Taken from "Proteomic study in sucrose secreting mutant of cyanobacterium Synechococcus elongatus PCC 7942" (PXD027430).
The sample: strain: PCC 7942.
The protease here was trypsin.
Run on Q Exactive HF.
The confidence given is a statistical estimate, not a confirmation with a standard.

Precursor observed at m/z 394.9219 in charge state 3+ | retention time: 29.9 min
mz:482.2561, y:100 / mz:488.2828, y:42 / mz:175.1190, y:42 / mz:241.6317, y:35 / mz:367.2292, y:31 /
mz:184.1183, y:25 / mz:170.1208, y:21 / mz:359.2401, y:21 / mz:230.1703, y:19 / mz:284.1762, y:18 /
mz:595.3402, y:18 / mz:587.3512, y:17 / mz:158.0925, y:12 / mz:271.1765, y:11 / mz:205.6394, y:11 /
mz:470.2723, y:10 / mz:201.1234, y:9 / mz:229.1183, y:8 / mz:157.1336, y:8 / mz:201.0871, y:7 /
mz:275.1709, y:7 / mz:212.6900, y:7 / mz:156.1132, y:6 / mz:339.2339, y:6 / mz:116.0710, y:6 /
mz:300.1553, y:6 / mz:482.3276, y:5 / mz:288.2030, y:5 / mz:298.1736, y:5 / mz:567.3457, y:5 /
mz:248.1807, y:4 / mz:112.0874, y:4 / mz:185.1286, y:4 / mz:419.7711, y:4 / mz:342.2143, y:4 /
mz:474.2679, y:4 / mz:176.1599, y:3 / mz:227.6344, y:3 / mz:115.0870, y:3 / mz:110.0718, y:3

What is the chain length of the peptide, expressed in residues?
It contains 8 residues.

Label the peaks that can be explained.
175.1190 (y1); 230.1703 (intact tag); 587.3512 (y5); 158.0925 (y1-NH3); 482.3276 (b2-NH3); 112.0874 (immonium R-NH3); 419.7711 (b5^2); 474.2679 (y4)

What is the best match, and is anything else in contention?
[TMT6plex]-RIPIEVAR
Est. probability: 0.99